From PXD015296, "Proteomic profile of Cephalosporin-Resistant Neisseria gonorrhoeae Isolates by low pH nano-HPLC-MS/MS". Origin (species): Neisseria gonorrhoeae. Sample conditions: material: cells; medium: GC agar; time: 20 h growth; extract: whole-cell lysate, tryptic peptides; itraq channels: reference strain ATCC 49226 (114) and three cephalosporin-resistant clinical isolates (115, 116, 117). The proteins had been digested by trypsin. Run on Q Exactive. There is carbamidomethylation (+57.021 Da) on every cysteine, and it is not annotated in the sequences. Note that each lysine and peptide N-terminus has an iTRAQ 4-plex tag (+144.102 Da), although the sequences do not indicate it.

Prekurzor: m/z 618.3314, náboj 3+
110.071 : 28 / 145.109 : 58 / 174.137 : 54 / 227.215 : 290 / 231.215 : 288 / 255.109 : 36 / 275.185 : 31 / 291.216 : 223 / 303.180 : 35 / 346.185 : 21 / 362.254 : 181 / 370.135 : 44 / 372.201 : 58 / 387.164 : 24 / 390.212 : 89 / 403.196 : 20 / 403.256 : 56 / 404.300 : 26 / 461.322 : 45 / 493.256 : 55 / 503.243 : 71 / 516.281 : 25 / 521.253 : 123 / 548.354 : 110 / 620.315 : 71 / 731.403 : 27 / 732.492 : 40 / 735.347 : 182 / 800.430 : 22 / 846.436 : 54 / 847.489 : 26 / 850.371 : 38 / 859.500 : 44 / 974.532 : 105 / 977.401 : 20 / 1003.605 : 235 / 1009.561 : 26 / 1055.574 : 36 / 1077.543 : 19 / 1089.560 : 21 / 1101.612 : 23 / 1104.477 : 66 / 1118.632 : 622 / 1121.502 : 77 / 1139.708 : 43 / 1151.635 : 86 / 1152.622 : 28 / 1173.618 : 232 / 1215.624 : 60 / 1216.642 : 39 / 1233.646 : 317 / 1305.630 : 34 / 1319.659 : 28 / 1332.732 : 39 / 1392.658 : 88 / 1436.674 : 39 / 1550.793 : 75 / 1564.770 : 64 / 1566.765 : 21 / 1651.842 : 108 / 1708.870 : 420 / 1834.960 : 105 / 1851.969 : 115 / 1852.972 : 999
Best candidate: GTSMVN[Deamidated]DRDLASVAK 90%
Modified residues: deamidation on N6
Elemental formula: C71[13C]6H133N21[15N]2O27S
Theoretical neutral mass: 1851.9604 Da
Error: +6.5 ppm
Bonds covered: 12 of 14
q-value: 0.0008
Fragment annotation: {"parent+": 1852.972, "y9+": 1118.632, "y10+": 1233.646, "y8+": 1003.605, "y1+": 291.216, "b6+": 735.347, "y2+": 362.254, "b4+": 521.253, "y4+": 548.354, "y14+": 1651.842, "b3+": 390.212, "b12+": 1392.658, "b9+": 1121.502, "y13+": 1550.793, "b4-H2O+": 503.243, "b5+": 620.315, "b9-NH3+": 1104.477, "b3-H2O+": 372.201, "whole tag": 145.109, "a4+": 493.256, "a1+": 174.137, "y3+": 461.322, "y10-NH3+": 1216.642, "y11+": 1332.732, "b7+": 850.371, "b2+": 303.180, "b11+": 1305.630, "a2+": 275.185, "internal N[Deamidated]DR": 387.164, "y9-NH3+": 1101.612}